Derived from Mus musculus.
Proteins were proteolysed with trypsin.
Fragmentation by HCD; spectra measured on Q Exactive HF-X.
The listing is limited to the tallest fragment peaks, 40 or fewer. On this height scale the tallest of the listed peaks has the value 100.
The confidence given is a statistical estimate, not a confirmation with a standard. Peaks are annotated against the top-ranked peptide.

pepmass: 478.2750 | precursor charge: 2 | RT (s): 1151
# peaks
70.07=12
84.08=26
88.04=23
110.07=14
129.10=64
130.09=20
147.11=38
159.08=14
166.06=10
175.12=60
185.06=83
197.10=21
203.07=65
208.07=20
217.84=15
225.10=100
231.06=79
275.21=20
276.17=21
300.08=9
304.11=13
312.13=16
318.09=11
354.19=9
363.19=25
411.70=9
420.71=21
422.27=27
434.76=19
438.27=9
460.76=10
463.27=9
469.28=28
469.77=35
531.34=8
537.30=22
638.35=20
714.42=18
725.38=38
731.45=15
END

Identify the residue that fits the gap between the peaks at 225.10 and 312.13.
A difference of 87.03 is observed; it matches serine (S), residue mass 87.03.

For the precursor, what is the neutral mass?
The neutral mass is 954.535 Da, from (m/z − 1.00728) × 2.

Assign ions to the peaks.
175.12 (y1+) | 531.34 (y4+) | 731.45 (y6+) | 434.76 (y7++) | 225.10 (b2+) | 312.13 (b3+) | 714.42 (y6-NH3+) | 197.10 (a2+) | 469.28 (precursor-H2O++) | 469.77 (precursor-NH3++) | 110.07 (imm(H))

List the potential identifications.
SHSLSIRR
Confidence: 99%

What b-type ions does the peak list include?
b2 and b3.

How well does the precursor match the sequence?
The calculated m/z is 478.2752, so the error is -0.5 ppm.